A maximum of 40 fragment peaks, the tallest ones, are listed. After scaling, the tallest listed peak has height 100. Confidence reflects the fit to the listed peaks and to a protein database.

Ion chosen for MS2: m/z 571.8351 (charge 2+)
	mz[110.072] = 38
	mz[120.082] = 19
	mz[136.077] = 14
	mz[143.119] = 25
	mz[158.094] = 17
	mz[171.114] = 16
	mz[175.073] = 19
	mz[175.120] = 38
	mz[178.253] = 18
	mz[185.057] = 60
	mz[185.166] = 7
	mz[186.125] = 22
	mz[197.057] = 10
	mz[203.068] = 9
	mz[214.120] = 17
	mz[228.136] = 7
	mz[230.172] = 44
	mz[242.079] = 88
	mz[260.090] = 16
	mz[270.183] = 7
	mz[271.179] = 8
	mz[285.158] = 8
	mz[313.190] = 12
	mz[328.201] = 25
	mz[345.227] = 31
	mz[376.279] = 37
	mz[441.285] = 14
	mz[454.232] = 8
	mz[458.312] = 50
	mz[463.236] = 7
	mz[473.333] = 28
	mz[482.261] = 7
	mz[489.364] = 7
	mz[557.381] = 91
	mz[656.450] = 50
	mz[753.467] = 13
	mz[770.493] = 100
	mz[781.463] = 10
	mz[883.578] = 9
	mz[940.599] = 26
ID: DSGLNVVIGLR 99%
PTMs: none
Molecular formula: C49H87N15O16
Calculated monoisotopic mass: 1141.6455 Da
Explained intensity: 76%
Cleavages seen: 8 of 10
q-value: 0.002
Source protein: Ketol-acid reductoisomerase (NADP(+)) (ilvC, B8FU98)
Residues: 38-48
Species: Desulfitobacterium hafniense
Marked peaks: 770.493 y7; 557.381 y5; 242.079 b3-H2O; 185.057 b2-H2O; 656.450 y6; 458.312 y4; 175.120 y1; 345.227 y3; 940.599 y9; 328.201 y3-NH3; 143.119 int. GL-CO; 186.125 int. NV-CO; 175.073 a2; 214.120 int. NV; 158.094 y1-NH3; 171.114 int. GL; 260.090 b3; 441.285 y4-NH3; 753.467 y7-NH3; 313.190 int. NVV; 883.578 y8; 203.068 b2; 285.158 int. GLN; 271.179 y2-NH3; 270.183 int. VIG; 228.136 int. LN

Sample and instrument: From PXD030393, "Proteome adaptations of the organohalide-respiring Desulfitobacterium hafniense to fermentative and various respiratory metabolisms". The sample derives from Desulfitobacterium hafniense DCB-2. The sample: strain: DCB-2; material: cells; extract: OFF-Gel peptide fraction; fraction: 05. The digestion used trypsin. Spectra were acquired by HCD fragmentation; the instrument was Orbitrap Fusion Lumos.